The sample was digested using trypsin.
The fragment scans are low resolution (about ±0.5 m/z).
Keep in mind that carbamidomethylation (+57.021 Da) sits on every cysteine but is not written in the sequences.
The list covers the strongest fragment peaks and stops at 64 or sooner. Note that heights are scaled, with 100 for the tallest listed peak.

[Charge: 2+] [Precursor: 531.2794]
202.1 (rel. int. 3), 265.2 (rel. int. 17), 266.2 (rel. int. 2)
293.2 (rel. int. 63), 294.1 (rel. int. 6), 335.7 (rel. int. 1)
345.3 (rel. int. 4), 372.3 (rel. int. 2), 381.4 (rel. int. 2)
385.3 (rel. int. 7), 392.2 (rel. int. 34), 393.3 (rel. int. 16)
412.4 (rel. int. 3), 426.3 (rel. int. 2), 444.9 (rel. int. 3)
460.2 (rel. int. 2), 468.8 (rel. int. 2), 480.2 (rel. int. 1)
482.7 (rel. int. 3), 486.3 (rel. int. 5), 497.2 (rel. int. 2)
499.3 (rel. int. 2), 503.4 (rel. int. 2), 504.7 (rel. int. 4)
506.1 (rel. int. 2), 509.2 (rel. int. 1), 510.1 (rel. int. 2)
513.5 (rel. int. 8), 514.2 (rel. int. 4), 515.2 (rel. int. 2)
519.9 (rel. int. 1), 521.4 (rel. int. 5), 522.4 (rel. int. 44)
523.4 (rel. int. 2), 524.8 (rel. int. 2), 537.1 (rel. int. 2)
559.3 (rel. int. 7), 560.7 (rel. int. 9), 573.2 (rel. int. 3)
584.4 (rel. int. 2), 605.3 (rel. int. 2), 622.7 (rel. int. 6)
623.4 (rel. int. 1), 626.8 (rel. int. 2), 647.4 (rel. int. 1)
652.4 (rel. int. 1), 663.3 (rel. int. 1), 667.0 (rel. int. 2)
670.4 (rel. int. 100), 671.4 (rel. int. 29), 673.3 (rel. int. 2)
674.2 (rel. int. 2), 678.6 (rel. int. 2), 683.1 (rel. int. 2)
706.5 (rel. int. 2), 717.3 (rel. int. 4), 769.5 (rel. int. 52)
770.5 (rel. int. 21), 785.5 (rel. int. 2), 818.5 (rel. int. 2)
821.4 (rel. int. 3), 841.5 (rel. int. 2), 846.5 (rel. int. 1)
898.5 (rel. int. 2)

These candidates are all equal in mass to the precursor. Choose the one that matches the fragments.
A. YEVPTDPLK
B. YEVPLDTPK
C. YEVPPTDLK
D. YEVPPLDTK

It is B, YEVPLDTPK. The b and y ion matches total 8 for A, 12 for B, 8 for C and 8 for D.

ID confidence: confident, 99%
Assignments: a2 265.2; b2 293.2; y3 345.3; y7++ 385.3; b3 392.2; prec-H2O++ 522.4; y5 573.2; y6 670.4; y6 isotope 671.4; b6 717.3; y7 769.5; y7 isotope 770.5